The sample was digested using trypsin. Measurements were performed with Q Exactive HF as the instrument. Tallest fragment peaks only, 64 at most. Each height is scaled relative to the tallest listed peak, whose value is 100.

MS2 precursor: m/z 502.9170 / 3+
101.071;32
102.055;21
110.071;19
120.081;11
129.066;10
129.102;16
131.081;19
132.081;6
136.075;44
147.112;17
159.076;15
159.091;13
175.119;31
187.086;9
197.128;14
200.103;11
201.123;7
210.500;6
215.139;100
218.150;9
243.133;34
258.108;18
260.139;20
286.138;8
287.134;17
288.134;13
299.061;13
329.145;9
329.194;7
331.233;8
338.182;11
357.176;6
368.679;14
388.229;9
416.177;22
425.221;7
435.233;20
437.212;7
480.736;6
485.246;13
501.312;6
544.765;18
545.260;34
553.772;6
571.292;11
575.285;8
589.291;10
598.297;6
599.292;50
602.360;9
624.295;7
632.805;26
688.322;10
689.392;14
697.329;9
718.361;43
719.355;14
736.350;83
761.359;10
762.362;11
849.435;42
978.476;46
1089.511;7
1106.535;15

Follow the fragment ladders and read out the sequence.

The precursor ion at m/z 502.9170 carries charge 3+, so its neutral mass is 1505.729 Da.

Stepping through the y ions from the C-terminus, beginning from water plus a proton (19.018):
y1 175.119: +156.101 = R
y2 338.182: +163.063 = Y
y3 485.246: +147.064 = F
y4 599.292: +114.046 = N
y5 736.350: +137.058 = H
y6 849.435: +113.085 = L/I
y7 978.476: +129.041 = E
y8 1106.535: +128.059 = Q
MH+ - last y ion: 400.20 = an unassigned stretch

That gives <gap 400.20>QELHNFYR; these steps do not settle the rest. Each L may be isoleucine.

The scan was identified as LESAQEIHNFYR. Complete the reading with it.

The gap of 400.20 is LESA, calculated 400.196.
Total: 1505.726 Da calculated, 1505.729 Da from the precursor.

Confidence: 0.99
Peak labels: immonium Q (101.071), immonium E (102.055), immonium H (110.071), immonium F (120.081), internal-SA-CO (131.081), immonium Y (136.075), internal-SA (159.076), y1 (175.119), internal-AQ (200.103), a2 (215.139), b2 (243.133), internal-QE (258.108), internal-SAQ (287.134), internal-AQE (329.145), y2 (338.182), y5++ (368.679), internal-ESAQ (416.177), y6++ (425.221), y7-H2O++ (480.736), y3 (485.246), y8-H2O++ (544.765), y8-NH3++ (545.260), y8++ (553.772), y9++ (589.291), y4 (599.292), y10-NH3++ (624.295), y10++ (632.805), y11-H2O++ (688.322), y11++ (697.329), y5 (736.350), y6 (849.435), y7 (978.476), y8-NH3 (1089.511), y8 (1106.535)